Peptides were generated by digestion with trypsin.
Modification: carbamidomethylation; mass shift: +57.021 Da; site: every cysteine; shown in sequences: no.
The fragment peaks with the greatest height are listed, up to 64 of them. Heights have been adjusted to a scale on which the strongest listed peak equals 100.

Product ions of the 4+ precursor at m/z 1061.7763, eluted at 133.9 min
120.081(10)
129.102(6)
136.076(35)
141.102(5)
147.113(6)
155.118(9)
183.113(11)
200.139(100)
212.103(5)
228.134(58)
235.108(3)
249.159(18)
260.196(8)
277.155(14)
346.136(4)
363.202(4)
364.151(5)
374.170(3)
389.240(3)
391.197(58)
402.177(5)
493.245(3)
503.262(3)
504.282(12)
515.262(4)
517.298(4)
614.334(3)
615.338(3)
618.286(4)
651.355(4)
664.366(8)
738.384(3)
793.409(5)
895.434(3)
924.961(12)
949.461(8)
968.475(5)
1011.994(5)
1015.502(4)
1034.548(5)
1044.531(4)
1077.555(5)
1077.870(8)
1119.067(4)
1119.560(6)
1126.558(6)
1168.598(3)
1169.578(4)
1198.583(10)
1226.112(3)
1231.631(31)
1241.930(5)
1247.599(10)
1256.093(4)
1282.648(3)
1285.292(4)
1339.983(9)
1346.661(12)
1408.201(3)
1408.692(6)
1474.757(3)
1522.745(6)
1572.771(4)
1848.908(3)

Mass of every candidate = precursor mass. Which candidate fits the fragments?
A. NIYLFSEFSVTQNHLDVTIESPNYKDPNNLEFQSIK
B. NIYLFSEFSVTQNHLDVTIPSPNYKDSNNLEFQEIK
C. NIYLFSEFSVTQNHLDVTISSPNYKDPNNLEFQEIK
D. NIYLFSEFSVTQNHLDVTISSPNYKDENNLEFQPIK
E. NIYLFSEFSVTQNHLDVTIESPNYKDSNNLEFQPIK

Select C (NIYLFSEFSVTQNHLDVTISSPNYKDPNNLEFQEIK).

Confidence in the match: firm
Ion assignments:
- y1, 147.113
- y2, 260.196
- y3, 389.240
- y4, 517.298
- y5, 664.366
- y6, 793.409
- y10, 1231.631
- y11, 1346.661
- y12, 1474.757
- y15, 1848.908
- y15 2+, 924.961
- y16 2+, 968.475
- y17 2+, 1011.994
- y19 2+, 1119.067
- y20 2+, 1168.598
- y21 2+, 1226.112
- y22 2+, 1282.648
- y24 2+, 1408.201
- y26 2+, 1522.745
- y26 3+, 1015.502
- y29 3+, 1126.558
- y30 3+, 1169.578
- y32 3+, 1247.599
- y33 3+, 1285.292
- b2, 228.134
- b3, 391.197
- b4, 504.282
- b5, 651.355
- b6, 738.384
- b21 2+, 1198.583
- y1-H2O, 129.102
- b3-NH3, 374.170
- a2, 200.139
- a3, 363.202
- internal PN, 212.103
- internal FS, 235.108
- internal IY-CO, 249.159
- internal IY, 277.155
- internal FSE, 364.151
- internal PNYK, 503.262
- internal PNYKD, 618.286
- imm. F, 120.081
- imm. Y, 136.076
- y19 2+ isotope, 1119.560
- y24 2+ isotope, 1408.692